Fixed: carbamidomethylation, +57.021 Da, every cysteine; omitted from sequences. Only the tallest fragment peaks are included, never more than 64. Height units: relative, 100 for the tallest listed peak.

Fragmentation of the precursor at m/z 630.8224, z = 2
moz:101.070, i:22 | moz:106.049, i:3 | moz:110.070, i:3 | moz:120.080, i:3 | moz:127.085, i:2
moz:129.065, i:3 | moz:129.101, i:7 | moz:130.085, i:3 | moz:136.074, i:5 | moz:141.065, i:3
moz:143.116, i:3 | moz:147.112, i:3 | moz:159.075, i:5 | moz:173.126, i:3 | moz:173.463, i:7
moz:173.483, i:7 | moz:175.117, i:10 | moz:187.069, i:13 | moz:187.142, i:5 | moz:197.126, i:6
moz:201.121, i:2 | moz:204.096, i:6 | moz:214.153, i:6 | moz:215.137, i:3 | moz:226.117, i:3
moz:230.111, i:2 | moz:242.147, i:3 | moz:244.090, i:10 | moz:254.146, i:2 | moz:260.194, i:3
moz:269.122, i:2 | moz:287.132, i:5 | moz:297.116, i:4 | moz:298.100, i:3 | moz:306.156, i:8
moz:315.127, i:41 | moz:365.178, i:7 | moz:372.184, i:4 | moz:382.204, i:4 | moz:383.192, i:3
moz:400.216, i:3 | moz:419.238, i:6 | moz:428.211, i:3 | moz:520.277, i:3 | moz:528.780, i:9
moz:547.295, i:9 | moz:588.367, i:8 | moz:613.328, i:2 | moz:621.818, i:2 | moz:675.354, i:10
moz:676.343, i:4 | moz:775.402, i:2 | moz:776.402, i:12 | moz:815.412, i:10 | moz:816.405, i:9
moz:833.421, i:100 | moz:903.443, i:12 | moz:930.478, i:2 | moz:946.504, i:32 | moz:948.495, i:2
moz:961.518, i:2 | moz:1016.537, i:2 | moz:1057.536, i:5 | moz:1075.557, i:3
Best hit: ADQIGTQQLMR
Reliability: almost certain, 99%
Modifications: none
Molecular formula: C51H89N17O18S
Monoisotopic mass: 1259.6292 Da
Precursor error: +0.8 ppm
Share of listed intensity explained: 68%
Order not fixed by the main ion series: A1-D2
Assignments: 101.070: imm. Q, 159.075: a2, 175.117: y1, 187.069: b2, 214.153: int(QI-28), 230.111: int(TQ), 242.147: int(QI), 244.090: int(DQ), 287.132: a3, 297.116: b3-18, 298.100: b3-17, 306.156: y2, 315.127: b3, 400.216: a4, 419.238: y3, 428.211: b4, 528.780: y9-18^2, 547.295: y4, 675.354: y5, 776.402: y6, 815.412: y7-18, 833.421: y7, 946.504: y8, 1057.536: y9-17

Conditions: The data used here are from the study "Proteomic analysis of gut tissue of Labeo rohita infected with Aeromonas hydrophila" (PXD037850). The sample under study is from Labeo rohita. The sample: material: intestine tissue; treatment: vehicle (PBS injection); time: 48 hours post infection. Digested with trypsin. MS2 spectra: HCD, acquired on Orbitrap Fusion.